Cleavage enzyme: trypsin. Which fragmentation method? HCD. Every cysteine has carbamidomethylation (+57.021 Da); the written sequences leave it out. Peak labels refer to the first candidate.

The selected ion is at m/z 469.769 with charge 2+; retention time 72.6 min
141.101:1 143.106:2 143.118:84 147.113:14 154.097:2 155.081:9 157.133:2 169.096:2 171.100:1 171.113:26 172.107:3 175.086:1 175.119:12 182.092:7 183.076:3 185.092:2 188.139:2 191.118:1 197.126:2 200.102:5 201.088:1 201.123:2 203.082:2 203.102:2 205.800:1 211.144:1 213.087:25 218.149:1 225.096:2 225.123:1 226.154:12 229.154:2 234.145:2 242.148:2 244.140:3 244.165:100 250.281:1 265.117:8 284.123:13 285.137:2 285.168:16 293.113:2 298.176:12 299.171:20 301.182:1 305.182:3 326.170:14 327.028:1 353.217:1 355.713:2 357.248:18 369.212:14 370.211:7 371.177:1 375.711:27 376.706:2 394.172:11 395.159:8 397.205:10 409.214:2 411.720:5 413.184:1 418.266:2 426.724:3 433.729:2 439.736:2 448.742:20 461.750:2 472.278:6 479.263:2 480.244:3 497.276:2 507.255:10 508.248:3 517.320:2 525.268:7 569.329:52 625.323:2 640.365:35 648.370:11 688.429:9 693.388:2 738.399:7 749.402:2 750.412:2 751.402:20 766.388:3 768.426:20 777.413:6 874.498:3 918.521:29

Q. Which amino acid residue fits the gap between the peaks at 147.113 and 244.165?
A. The gap is 97.052, which matches proline (P), residue mass 97.053.

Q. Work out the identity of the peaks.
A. 147.113 -> y1 | 244.165 -> y2 | 357.248 -> y3 | 472.278 -> y4 | 569.329 -> y5 | 285.168 -> y5++ | 640.365 -> y6 | 768.426 -> y7 | 171.113 -> b2 | 299.171 -> b3 | 370.211 -> b4 | 226.154 -> y2-H2O | 750.412 -> y7-H2O | 751.402 -> y7-NH3 | 375.711 -> y7-H2O++ | 143.118 -> a2 | 141.101 -> internal AP-CO | 169.096 -> internal AP | 172.107 -> internal QA-CO | 185.092 -> internal PD-CO | 200.102 -> internal QA | 211.144 -> internal IP | 213.087 -> internal PD | 242.148 -> internal LQ | 284.123 -> internal APD | 326.170 -> internal PDI | 397.205 -> internal APDI

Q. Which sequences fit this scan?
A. GLQAPDIPK (0.99)

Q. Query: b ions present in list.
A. b2, b3 and b4.

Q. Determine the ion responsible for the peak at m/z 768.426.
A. The identity of the m/z 768.426 peak is y7: the last 7 residues (QAPDIPK), charge 1+.

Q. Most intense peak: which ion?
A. m/z 244.165 corresponds to y2, i.e. the last 2 residues (PK), charge 1+.

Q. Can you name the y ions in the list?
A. y1, y2, y3, y4, y5, y6 and y7.